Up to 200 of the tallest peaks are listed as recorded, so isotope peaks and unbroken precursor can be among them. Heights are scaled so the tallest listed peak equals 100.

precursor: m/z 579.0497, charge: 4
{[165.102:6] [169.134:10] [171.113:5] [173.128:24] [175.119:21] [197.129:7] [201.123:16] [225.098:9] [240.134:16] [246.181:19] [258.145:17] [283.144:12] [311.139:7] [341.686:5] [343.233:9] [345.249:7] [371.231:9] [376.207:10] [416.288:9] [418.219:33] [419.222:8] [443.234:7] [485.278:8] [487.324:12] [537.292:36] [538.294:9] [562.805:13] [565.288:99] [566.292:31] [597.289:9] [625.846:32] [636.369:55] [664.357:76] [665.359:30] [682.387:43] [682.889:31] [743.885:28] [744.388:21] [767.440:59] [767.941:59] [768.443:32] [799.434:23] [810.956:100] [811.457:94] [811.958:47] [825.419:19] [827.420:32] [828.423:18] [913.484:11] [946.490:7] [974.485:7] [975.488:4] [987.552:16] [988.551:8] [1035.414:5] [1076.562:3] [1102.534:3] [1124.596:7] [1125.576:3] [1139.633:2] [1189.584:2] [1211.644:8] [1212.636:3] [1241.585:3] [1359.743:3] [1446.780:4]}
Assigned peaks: 246.181: y_2 +VK; 345.249: y_3 +V; 173.128: y_3(2+); 416.288: y_4 +A; 487.324: y_5 +A; 987.552: y_10; 1124.596: y_11 +H; 562.805: y_11(2+); 1211.644: y_12 +S; 743.885: y_14(2+) +FQ; 825.419: y_15(2+) +Y; 418.219: b_4; 565.288: b_5 +F; 283.144: b_5(2+); 664.357: b_6 +V; 827.420: b_7 +Y; 974.485: b_8 +F; 1102.534: b_9 +Q; 1189.584: b_10 +S; 485.278: y_10-H2O(2+); 537.292: a_5; 946.490: a_8; 171.113: internal AV; 225.098: internal SH; 311.139: internal YF; 419.222: b_4 13C; 538.294: a_5 13C; 566.292: b_5 13C; 665.359: b_6 13C; 744.388: y_14(2+) 13C; 828.423: b_7 13C; 975.488: b_8 13C; 988.551: y_10 13C
Sequence: RGFGFVYFQSHDAADKAAVVK
Assignment confidence: 99%
PTMs: none
Share of listed intensity explained: 45%
Bond coverage: 12 of 20
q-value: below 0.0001
Protein match: Heterogeneous nuclear ribonucleoprotein A0 (Hnrnpa0, Q9CX86)
Protein positions: 139-159
Order not fixed by the main ion series: R1-G4, D12-K16, V20-K21

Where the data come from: The biological source of the sample is Mus musculus. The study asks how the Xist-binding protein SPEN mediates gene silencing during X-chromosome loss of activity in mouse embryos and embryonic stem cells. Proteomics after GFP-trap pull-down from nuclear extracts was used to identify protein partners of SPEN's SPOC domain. Sample details: material: nuclear extract; extract: GFP-trap immunoprecipitate. Proteolysis: trypsin. Which instrument and fragmentation? Q Exactive HF-X and HCD.